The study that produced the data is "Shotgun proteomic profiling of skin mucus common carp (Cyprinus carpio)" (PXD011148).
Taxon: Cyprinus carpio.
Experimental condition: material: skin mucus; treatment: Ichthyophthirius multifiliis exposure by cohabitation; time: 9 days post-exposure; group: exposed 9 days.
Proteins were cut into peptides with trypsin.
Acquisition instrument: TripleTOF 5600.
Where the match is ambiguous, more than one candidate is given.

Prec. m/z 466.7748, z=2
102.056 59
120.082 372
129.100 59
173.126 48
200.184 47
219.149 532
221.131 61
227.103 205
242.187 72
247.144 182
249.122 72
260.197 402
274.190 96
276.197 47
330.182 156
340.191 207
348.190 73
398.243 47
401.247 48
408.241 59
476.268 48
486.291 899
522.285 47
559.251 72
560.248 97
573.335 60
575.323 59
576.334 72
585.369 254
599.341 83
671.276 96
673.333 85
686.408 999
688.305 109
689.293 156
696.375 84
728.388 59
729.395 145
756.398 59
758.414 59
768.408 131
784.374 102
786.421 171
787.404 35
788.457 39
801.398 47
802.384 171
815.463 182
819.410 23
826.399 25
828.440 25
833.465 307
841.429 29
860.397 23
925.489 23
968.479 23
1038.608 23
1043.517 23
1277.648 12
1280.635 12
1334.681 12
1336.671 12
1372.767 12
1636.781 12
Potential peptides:
1. VFTVPEIK (confidence 99%)
Chemical formula: C45H73N9O12 | Calculated monoisotopic mass: 931.5379 Da | Precursor mass error: -3.0 ppm | Matched intensity: 55% | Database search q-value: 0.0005 | Residues the ladder does not order: V1-F2, P5-E6, I7-K8
Annotated peaks: y2 = 260.197 | y4 = 486.291 | y6 = 686.408 | b2 = 247.144 | b3 = 348.190 | y1-H2O = 129.100 | y2-H2O = 242.187 | y7-H2O = 815.463 | y7-H2O^2 = 408.241 | b3-H2O = 330.182 | a2 = 219.149 | internal-PE = 227.103 | internal-FT = 249.122 | immonium E = 102.056 | immonium F = 120.082